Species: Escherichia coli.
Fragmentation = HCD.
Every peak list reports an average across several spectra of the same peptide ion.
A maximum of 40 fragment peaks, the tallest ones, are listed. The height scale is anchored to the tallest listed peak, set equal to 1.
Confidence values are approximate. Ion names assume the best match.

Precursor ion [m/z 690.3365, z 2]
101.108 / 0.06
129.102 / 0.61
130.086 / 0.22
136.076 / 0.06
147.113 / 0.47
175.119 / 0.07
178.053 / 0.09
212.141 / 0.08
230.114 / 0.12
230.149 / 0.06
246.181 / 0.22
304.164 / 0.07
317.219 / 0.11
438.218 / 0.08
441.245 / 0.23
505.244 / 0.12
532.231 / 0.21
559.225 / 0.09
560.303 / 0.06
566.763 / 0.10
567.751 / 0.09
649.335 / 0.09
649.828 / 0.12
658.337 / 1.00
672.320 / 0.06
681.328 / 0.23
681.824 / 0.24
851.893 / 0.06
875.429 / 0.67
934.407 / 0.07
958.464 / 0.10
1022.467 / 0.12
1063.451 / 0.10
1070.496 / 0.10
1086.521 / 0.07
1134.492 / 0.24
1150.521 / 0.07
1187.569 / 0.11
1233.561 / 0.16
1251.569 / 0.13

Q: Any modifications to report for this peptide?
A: Yes, as follows: oxidation on M4.

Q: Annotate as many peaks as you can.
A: y1 (147.113); y2 (246.181); y3 (317.219); y5 (560.303); y8 (875.429); y8++ (438.218); y9 (1022.467); y10 (1150.521); y11 (1251.569); b2 (230.149); b4 (505.244); b8 (934.407); b9 (1063.451); b9++ (532.231); b10 (1134.492); b10++ (567.751); b11 (1233.561); y1-H2O (129.102); y1-NH3 (130.086); y9-CH4SO (958.464); y10-CH4SO (1086.521); y10-H2O++ (566.763); y11-CH4SO (1187.569); b2-H2O (212.141); b4-CH4SO (441.245); b10-CH4SO (1070.496); a1 (101.108); prec-CH4SO++ (658.337); prec-H2O++ (681.328); prec-NH3++ (681.824); internal TQ (230.114); internal PSMNE (559.225)

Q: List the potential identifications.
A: {"KTQM(+15.99)PSMNEAVK": "near certain"}

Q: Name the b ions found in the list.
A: b2, b4, b8, b9, b10 and b11.

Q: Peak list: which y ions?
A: y1, y2, y3, y5, y8, y9, y10 and y11.

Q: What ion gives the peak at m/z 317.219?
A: For m/z 317.219, the assignment is y3: the last 3 residues (AVK), charge 1+.